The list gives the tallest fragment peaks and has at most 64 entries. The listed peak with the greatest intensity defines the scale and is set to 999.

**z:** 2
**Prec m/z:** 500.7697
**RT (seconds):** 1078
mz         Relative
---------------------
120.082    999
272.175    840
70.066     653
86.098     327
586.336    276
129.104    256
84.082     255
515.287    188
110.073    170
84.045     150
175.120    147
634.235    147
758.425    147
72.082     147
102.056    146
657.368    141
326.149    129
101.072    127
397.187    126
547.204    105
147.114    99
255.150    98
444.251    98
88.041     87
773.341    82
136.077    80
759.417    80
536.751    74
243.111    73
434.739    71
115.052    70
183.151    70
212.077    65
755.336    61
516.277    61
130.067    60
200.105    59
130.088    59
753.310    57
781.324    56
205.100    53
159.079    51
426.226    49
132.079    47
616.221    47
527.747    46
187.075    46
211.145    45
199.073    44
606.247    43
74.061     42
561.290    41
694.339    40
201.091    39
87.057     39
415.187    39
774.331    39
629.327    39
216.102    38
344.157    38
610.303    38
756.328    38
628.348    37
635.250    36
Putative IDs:
- GGGATAPLGGSR [more likely than not]
Precursor neutral mass: 999.525 Da
Matched peaks: y1 (175.120) | y6 (586.336) | y7 (657.368) | y8 (758.425) | b2 (115.052) | b4 (243.111) | b5 (344.157) | b6 (415.187) | y10-H2O^2+ (434.739) | b5-H2O (326.149) | b6-H2O (397.187) | a2 (87.057) | P immonium (70.066) | T immonium (74.061) | L/I immonium (86.098)

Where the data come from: Sample organism: Homo sapiens. Sample details: strain: HK-2; material: cells; treatment: sodium oxalate. The digest was prepared with trypsin. How were the spectra acquired? On Q Exactive, using HCD.